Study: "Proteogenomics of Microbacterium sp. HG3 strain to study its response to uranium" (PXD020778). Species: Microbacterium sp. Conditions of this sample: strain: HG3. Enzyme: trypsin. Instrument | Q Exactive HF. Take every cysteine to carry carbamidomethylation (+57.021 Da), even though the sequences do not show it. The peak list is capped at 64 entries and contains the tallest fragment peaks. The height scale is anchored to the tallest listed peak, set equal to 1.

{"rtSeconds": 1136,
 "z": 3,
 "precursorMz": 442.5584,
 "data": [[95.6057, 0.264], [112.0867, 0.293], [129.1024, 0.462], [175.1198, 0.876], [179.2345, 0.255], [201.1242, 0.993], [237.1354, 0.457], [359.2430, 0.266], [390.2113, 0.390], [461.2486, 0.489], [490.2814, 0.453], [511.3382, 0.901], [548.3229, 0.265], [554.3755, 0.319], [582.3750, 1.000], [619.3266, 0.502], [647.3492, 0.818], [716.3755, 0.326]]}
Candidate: VHAGSASPEMLAR
Confidence: very high, 99%
Modifications: none; Molecular formula: C55H92N18O18S; Theoretical neutral mass: 1324.6558 Da; Explained intensity: 34%; Backbone bonds with an ion: 6 of 12; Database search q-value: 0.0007; Neutral mass: 1324.653 Da; Order not shown by the fragments: V1-H2, A3-S7, L11-A12
Assigned peaks:
y1	175.1198
y3	359.2430
y4	490.2814
y5	619.3266
y6	716.3755
b2	237.1354
immonium R-17	112.0867
Likely also present: RLVAAAPSVASQR (3+), giving y3 390.2113, y4 461.2486, b5 511.3382, b6 582.3750, y6 647.3492